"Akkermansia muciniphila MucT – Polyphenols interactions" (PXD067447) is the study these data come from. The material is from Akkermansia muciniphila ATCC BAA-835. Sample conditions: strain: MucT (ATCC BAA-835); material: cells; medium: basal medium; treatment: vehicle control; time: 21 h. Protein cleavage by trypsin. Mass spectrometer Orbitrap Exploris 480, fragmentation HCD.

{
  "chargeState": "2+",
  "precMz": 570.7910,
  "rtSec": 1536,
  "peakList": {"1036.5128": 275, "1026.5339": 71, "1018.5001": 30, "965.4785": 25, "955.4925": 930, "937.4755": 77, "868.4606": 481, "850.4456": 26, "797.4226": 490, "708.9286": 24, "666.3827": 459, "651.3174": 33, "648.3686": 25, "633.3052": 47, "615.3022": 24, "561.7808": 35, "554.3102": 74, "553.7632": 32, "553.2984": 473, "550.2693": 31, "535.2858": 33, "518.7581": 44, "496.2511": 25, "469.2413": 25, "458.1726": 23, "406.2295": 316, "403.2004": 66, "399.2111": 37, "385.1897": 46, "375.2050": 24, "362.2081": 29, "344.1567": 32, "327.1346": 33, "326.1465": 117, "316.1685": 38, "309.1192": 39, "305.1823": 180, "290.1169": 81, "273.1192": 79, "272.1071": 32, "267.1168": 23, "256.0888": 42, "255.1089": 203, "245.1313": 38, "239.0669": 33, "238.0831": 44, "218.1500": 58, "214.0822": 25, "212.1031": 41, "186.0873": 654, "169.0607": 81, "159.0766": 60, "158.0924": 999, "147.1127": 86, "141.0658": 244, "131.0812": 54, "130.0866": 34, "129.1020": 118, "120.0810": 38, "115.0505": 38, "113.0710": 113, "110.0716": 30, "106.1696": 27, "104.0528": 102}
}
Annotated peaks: 147.1127 y1, 218.1500 y2, 305.1823 y3, 406.2295 y4, 553.2984 y5, 666.3827 y6, 797.4226 y7, 399.2111 y7 2+, 868.4606 y8, 955.4925 y9, 1026.5339 y10, 186.0873 b2, 273.1192 b3, 344.1567 b4, 129.1020 y1-H2O, 130.0866 y1-NH3, 535.2858 y5-H2O, 648.3686 y6-H2O, 850.4456 y8-H2O, 937.4755 y9-H2O, 469.2413 y9-H2O 2+, 169.0607 b2-NH3, 255.1089 b3-H2O, 326.1465 b4-H2O, 458.1726 b5-NH3, 158.0924 a2, 561.7808 precursor-H2O 2+, 131.0812 int AS-CO, 141.0658 int AS-H2O, 159.0766 int AS, 245.1313 int ML, 272.1071 int SAM-H2O, 290.1169 int SAM, 316.1685 int AML, 362.2081 int LFT, 403.2004 int SAML, 104.0528 M immonium, 120.0810 F immonium
Possible identities: {"NASAMLFTSAK": "99%"}
PTMs: none | Molecular formula: C49H81N13O16S | Monoisotopic mass: 1139.5645 Da | Error: +2.6 ppm | Explained intensity: 85% | Bond coverage: 10 of 10 | Protein's organism: Akkermansia muciniphila